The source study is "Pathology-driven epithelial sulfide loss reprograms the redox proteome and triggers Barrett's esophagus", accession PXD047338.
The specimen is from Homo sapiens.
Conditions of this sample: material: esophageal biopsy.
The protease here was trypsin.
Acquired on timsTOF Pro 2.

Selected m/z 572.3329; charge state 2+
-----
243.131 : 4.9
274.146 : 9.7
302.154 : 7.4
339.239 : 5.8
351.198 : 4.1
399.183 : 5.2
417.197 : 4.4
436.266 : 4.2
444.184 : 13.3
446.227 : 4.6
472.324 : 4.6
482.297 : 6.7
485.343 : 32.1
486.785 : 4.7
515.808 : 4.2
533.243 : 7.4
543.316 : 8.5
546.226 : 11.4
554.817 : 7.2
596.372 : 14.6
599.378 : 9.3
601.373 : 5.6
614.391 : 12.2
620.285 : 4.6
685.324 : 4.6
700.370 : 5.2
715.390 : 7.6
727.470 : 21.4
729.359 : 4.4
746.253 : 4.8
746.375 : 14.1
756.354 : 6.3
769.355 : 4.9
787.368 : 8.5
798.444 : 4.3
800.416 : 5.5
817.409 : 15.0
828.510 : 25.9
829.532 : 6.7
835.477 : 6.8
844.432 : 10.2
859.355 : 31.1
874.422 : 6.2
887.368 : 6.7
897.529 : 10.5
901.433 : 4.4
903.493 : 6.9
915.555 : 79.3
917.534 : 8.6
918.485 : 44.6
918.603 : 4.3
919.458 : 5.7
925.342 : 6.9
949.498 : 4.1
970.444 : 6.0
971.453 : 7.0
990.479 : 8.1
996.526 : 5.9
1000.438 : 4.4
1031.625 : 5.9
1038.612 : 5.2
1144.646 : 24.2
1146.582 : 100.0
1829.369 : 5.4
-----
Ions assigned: y4 (485.343), y5 +E (614.391), y6 +I (727.470), y7 +T (828.510), y8 +S (915.555), b4 (417.197), y5-H2O (596.372), y8-H2O (897.529), b4-H2O (399.183), internal PLK (339.239)
Possible identities: {"DLSTIEPLKK": "uncertain, 50%", "DISTLEPLKK": "uncertain, 50%"}
The I/L forms fit the peaks equally well.
Neutral mass: 1142.651 Da